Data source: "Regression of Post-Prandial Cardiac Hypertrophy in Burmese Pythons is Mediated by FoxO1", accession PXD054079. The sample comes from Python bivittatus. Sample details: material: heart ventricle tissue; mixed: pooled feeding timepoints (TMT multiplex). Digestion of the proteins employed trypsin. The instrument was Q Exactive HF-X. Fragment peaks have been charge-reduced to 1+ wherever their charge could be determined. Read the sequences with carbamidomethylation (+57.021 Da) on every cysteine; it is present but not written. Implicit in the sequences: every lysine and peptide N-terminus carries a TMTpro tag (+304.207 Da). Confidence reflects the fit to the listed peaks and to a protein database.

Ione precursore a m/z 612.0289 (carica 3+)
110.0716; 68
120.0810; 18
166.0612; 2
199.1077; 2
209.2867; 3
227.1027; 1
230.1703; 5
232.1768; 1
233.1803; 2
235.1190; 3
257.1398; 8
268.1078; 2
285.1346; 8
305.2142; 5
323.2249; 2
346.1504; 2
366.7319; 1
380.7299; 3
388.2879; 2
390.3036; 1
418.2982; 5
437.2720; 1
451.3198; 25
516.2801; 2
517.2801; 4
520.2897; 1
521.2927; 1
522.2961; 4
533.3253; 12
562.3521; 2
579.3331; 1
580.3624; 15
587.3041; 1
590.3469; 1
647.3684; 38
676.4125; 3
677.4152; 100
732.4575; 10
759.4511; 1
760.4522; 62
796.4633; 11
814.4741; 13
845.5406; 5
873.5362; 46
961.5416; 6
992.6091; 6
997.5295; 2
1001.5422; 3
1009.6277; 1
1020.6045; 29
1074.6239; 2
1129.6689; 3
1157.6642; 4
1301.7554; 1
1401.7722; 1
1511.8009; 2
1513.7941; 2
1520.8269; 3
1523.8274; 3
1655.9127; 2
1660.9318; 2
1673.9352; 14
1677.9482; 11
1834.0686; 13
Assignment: LDNLIFHPEK
Probability correct: 99%
Could also be: nothing close
Molecular formula: C73[13C]14H138N16[15N]4O22; Precursor error: +0.2 ppm; Matched intensity: 85%; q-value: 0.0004; Protein match: Acyl-CoA dehydrogenase family member 10 (ACAD10, A0A9F3W271); Location: 490-499; Organism: Python bivittatus
Identified fragments: immonium H = 110.0716, immonium F = 120.0810, int PE-CO = 199.1077, int PE = 227.1027, int HP = 235.1190, int FH-CO = 257.1398, int FH = 285.1346, intact tag = 305.2142, a1 = 390.3036, b1 = 418.2982, y1 = 451.3198, b2 = 533.3253, y2-H2O = 562.3521, b7(2+) = 579.3331, y2 = 580.3624, b3 = 647.3684, y3 = 677.4152, a4 = 732.4575, b4 = 760.4522, y4-H2O = 796.4633, y4 = 814.4741, a5 = 845.5406, b5 = 873.5362, y5 = 961.5416, a6 = 992.6091, b6 = 1020.6045, y6 = 1074.6239, a7 = 1129.6689, b7 = 1157.6642, y8 = 1301.7554, p = 1834.0686